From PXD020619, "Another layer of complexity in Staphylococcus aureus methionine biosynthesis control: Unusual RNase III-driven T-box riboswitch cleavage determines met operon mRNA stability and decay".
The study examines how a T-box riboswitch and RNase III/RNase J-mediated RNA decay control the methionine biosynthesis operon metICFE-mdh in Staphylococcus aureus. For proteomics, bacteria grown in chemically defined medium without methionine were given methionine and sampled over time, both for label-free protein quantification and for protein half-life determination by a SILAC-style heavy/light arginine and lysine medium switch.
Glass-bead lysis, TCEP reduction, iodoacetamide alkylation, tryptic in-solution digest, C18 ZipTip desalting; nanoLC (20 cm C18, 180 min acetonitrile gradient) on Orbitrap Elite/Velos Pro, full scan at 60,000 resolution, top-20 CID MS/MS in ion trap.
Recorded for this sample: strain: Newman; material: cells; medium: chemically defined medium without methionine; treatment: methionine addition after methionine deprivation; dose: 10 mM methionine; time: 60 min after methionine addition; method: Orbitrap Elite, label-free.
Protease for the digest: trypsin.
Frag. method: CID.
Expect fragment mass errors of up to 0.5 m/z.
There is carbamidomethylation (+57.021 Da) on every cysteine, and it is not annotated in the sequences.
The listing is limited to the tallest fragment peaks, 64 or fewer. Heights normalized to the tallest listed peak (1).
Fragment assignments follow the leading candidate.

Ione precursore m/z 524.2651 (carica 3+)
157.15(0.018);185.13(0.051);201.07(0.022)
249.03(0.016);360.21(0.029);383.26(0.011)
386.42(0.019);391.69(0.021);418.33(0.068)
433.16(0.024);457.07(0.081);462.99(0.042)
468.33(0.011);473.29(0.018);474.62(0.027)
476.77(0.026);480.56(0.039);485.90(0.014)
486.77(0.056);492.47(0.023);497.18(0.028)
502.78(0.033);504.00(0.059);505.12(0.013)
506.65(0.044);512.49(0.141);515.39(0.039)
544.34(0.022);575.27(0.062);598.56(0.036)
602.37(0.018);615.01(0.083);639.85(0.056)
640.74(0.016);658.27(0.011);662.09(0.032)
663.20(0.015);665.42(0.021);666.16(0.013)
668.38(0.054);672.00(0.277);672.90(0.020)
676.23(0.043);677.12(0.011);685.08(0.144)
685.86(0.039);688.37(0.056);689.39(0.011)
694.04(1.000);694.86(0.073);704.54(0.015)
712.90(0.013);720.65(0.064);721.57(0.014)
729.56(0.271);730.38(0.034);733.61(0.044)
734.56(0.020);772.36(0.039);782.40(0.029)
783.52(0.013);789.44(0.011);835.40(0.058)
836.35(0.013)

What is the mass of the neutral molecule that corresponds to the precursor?
1569.773 Da, where the mass equals 3 times (m/z − 1.00728).

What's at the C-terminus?
K, that is, lysine.

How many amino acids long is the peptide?
15 residues in total.

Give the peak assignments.
668.38 -> y6, 782.40 -> y7, 391.69 -> y7++, 476.77 -> y9++, 615.01 -> y11++, 665.42 -> y12++, 694.04 -> y13++, 729.56 -> y14++, 185.13 -> b2, 676.23 -> b7, 685.08 -> y13-H2O++, 457.07 -> y13-H2O+++, 677.12 -> b7 13C, 783.52 -> y7 13C

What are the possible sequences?
* LAGTM(+15.99)EGLNGDVIHK (very likely)

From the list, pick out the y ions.
y6, y7, y9, y11, y12, y13 and y14.

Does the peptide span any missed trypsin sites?
No site was missed.